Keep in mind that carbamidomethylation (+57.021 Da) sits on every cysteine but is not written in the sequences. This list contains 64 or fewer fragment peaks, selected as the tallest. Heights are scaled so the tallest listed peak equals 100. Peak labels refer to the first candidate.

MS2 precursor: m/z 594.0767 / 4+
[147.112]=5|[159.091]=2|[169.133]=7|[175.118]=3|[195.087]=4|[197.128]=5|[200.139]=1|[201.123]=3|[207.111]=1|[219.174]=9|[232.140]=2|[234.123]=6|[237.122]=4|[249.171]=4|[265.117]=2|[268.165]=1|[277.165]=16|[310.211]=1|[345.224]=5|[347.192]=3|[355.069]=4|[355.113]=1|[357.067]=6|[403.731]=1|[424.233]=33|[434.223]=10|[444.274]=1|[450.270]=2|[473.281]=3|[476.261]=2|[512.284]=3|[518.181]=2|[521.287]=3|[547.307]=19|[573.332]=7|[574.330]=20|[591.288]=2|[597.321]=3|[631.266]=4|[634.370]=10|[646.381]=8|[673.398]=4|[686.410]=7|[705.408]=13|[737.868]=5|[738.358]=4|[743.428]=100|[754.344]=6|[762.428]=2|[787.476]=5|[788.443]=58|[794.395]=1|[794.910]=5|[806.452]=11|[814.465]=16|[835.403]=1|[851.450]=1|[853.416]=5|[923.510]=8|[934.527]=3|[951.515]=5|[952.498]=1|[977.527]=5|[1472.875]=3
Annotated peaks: y1 = 175.118; y2 = 232.140; y3 = 345.224; y4 = 473.281; y5 = 574.330; y6 = 673.398; b2 = 195.087; b3 = 355.113; b4 = 518.181; b5 = 631.266; b14++ = 737.868
Candidate sequences:
* GHCYLLSAPGPHALLLVTQLGR - fairly high, 90%
Mods: only the fixed ones | Molecular formula: C107H173N31O28S | Theoretical neutral mass: 2372.2787 Da | Mass error: -0.4 ppm | From protein: GTPase IMAP family member 1 (GIMAP1, Q8WWP7) | Location: 102-123 | Taxon: Homo sapiens | Residues whose order the peaks leave open: G1-H2, L6-L14

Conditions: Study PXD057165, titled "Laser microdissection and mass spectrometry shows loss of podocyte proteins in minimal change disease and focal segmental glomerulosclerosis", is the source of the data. In terms of species, the sample is from Homo sapiens. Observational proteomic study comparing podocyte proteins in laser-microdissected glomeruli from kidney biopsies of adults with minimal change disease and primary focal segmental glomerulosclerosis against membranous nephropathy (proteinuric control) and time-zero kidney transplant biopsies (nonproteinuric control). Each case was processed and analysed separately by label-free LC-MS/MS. Proteolysis was carried out with trypsin. MS instrument: Q Exactive.